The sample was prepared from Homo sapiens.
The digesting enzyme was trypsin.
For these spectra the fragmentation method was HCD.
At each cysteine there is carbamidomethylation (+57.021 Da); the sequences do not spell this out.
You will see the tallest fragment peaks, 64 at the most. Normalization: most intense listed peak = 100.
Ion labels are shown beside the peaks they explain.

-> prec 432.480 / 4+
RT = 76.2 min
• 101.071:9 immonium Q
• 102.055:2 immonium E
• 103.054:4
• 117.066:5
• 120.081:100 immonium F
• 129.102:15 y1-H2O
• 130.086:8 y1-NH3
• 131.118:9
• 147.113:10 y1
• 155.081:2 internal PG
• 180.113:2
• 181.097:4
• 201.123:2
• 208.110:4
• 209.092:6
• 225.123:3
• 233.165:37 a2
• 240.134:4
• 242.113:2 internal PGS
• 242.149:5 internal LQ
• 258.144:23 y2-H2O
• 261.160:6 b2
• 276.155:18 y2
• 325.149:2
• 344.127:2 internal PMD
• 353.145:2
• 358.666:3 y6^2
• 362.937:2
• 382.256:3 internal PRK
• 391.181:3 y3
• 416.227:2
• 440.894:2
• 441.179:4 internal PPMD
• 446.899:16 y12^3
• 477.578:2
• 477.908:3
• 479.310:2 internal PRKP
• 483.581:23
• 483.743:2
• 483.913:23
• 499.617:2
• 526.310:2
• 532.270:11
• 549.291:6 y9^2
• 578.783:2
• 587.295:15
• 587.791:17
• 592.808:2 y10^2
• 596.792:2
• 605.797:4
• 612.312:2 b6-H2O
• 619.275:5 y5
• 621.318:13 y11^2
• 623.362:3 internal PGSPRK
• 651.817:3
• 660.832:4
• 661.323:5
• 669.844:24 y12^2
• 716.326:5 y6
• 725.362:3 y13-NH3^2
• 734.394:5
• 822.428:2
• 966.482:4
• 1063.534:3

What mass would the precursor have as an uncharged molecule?
Taking the proton mass 1.00728 off the m/z and then multiplying by 4 gives 1725.891 Da.

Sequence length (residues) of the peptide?
It has 15 residues.

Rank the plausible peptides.
FLQPGSPRKPPMDEK
Certainty: 0.99